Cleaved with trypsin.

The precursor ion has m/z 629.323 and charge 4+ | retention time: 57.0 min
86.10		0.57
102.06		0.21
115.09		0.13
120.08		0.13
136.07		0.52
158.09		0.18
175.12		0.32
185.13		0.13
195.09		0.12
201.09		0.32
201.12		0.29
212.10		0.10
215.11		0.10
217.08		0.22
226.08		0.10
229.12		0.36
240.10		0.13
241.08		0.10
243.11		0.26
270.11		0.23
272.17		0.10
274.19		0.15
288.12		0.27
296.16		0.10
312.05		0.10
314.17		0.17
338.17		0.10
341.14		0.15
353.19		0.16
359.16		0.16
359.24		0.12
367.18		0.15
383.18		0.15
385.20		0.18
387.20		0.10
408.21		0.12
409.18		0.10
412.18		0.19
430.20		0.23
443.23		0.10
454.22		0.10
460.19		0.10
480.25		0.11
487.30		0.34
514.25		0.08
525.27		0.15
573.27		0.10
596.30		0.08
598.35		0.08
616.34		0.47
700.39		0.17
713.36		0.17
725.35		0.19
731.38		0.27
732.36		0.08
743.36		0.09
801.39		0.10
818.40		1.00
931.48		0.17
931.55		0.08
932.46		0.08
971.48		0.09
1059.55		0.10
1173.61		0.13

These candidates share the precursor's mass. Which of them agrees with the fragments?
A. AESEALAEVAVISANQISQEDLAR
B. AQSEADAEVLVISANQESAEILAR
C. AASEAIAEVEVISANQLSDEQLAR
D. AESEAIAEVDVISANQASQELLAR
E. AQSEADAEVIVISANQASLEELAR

Pick C, AASEAIAEVEVISANQLSDEQLAR. Compare the matched b and y ions: 11 for A, 2 for B, 13 for C, 5 for D and 2 for E.

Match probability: 99%
Fragment assignments:
m/z 175.12: y1
m/z 359.24: y3
m/z 487.30: y4
m/z 616.34: y5
m/z 731.38: y6
m/z 818.40: y7
m/z 931.48: y8
m/z 1059.55: y9
m/z 1173.61: y10
m/z 359.16: b4
m/z 430.20: b5
m/z 743.36: b8
m/z 971.48: b10
m/z 158.09: y1-NH3
m/z 598.35: y5-H2O
m/z 713.36: y6-H2O
m/z 801.39: y7-NH3
m/z 212.10: b3-H2O
m/z 341.14: b4-H2O
m/z 412.18: b5-H2O
m/z 525.27: b6-H2O
m/z 596.30: b7-H2O
m/z 725.35: b8-H2O
m/z 115.09: a2
m/z 185.13: internal-AI
m/z 201.09: internal-EA
m/z 201.12: internal-IS
m/z 217.08: internal-SE
m/z 229.12: internal-EV
m/z 243.11: internal-NQ
m/z 270.11: internal-ASE-H2O
m/z 288.12: internal-ASE
m/z 296.16: internal-EAI-H2O
m/z 314.17: internal-EAI
m/z 385.20: internal-EAIA
m/z 443.23: internal-NQLS
m/z 86.10: immonium L/I
m/z 102.06: immonium E